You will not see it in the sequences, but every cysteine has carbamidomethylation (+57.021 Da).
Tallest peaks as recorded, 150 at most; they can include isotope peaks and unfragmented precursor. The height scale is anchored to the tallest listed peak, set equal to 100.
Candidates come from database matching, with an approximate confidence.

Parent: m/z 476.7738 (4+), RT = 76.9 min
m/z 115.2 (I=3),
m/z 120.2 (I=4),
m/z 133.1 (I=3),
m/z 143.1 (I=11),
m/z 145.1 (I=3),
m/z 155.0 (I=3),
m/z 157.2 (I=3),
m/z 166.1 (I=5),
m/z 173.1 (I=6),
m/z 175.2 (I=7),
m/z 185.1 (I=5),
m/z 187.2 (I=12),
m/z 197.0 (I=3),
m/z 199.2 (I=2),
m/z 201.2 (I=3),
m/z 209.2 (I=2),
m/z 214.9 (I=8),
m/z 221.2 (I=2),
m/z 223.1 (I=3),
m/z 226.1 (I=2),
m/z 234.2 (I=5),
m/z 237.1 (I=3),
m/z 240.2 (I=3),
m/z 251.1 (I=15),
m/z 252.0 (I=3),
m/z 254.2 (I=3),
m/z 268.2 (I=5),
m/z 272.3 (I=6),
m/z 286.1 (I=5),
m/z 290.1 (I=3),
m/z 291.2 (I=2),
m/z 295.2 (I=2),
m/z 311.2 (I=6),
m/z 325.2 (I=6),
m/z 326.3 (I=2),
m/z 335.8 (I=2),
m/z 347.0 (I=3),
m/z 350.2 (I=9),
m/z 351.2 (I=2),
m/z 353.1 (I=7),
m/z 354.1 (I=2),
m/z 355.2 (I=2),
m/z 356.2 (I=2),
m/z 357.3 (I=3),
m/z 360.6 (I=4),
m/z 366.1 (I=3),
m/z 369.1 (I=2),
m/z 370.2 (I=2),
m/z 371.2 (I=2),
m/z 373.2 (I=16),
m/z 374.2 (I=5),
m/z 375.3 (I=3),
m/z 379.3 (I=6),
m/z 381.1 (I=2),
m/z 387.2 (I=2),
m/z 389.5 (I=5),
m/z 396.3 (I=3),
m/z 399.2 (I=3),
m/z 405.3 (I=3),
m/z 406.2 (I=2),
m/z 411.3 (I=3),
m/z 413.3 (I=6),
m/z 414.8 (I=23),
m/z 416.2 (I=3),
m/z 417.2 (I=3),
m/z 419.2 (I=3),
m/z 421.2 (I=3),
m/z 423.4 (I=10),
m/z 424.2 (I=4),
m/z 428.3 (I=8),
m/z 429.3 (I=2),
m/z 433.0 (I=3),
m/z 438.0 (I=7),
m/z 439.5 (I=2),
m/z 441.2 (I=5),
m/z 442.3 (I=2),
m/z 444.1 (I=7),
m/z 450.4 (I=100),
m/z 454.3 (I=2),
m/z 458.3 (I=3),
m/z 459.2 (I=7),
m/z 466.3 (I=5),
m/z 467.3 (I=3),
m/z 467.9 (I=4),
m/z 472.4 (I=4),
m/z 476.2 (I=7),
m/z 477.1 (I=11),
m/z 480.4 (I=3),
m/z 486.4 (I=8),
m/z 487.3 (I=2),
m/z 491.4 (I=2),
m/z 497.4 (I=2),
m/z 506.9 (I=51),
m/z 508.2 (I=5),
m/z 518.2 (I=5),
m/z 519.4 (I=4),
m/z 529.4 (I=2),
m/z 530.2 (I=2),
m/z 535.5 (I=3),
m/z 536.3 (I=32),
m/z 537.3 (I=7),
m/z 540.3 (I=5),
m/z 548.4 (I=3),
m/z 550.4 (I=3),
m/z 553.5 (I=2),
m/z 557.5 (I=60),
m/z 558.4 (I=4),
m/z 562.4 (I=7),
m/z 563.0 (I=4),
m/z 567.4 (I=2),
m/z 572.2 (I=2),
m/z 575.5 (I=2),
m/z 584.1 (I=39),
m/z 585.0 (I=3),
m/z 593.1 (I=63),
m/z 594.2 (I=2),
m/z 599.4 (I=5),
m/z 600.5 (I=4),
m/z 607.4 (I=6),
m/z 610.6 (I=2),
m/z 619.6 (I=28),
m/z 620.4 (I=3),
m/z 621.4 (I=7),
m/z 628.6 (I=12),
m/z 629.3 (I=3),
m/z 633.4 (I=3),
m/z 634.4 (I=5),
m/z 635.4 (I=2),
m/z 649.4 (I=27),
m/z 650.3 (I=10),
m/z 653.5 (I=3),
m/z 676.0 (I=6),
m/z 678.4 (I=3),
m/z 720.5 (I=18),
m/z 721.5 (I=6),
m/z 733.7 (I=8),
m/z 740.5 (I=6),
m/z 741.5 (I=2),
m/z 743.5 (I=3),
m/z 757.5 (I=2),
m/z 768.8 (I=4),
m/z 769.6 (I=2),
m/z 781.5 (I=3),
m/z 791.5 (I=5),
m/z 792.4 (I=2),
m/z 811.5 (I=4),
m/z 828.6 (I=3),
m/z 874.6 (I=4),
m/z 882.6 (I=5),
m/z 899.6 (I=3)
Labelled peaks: y1 (175.2), b2 (251.1), y2 (272.3), b3 (350.2), b3 13C (351.2), y7^2 (414.8), b4 (421.2), y3 (428.3), y3 13C (429.3), y8^2 (450.4), y9^2 (506.9), b5 (536.3), b5 13C (537.3), y10^2 (557.5), y11-H2O^2 (584.1), y11^2 (593.1), y12-H2O^2 (619.6), y12^2 (628.6), b6 (649.4), b6 13C (650.3), b7 (720.5), b7 13C (721.5), y6 (757.5), b8 (791.5), b8 13C (792.4), y8 (899.6)
Putative IDs:
  IHVADIAATLAASIERPR (prob. 99%)
Modifications: none
Mass error: +1.1 ppm
Share of listed intensity explained: 53%
Bond coverage: 14 of 17
Protein match: SDR family oxidoreductase (KEC54_13385, A0AAX3WM22)
Organism: Methylorubrum extorquens
Precursor neutral mass: 1903.066 Da
Residues whose order the peaks leave open: I1-H2, S13-E15

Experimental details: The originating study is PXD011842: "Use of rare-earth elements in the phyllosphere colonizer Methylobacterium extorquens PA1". Taxonomy: Methylorubrum extorquens PA1. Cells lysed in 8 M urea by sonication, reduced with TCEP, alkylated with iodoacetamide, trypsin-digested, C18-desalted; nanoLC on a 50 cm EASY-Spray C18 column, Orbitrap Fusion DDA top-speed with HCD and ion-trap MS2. Recorded for this sample: strain: PA1; material: bacterial cells. Peptides were generated by digestion with trypsin. Acquisition: HCD on Orbitrap Fusion. Low-resolution MS/MS; allow 0.5 m/z on fragment masses.